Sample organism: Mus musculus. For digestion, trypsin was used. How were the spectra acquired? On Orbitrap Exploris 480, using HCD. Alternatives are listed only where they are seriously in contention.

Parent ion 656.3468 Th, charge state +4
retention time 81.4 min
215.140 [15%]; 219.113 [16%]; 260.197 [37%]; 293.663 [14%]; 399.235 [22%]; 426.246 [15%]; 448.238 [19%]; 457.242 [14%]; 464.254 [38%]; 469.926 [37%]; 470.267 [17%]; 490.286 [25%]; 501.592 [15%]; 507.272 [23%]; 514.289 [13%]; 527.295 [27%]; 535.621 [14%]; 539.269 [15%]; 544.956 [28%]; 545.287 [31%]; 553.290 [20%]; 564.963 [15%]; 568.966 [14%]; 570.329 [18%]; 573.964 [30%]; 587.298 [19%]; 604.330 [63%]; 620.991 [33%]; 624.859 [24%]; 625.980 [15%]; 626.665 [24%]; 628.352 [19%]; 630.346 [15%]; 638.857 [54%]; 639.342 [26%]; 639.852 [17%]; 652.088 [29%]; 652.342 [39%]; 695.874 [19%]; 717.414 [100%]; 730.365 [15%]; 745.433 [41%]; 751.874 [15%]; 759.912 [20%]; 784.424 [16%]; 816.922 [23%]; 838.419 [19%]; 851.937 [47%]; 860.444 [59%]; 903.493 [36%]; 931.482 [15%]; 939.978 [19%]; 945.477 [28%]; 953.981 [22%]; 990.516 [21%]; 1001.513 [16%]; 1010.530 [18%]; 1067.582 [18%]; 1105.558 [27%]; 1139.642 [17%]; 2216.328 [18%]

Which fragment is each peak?
260.197 y2 | 490.286 y4 | 604.330 y5 | 717.414 y6 | 903.493 y7 | 990.516 y8 | 399.235 b3 | 527.295 b4 | 784.424 b6 | 457.242 b7++ | 1139.642 b9 | 570.329 b9++ | 638.857 b10++ | 426.246 b10+++ | 695.874 b11++ | 464.254 b11+++ | 759.912 b12++ | 816.922 b13++ | 544.956 b13+++ | 860.444 b14++ | 573.964 b14+++ | 587.298 y5-NH3 | 293.663 y5-H2O++ | 448.238 b7-H2O++ | 630.346 b10-NH3++ | 851.937 b14-NH3++ | 1001.513 b16-NH3++ | 652.088 precursor-NH3++++ | 545.287 b13+++ isotope | 652.342 precursor-NH3++++ isotope

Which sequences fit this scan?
{"RLEQEKELLHNQNSWLNTELK": 0.99}

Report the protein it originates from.
Nucleoprotein TPR (Tpr, F6ZDS4), residues 256 to 276.

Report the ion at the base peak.
What appears at m/z 717.414 is y6, namely the last 6 residues (LNTELK), charge 1+.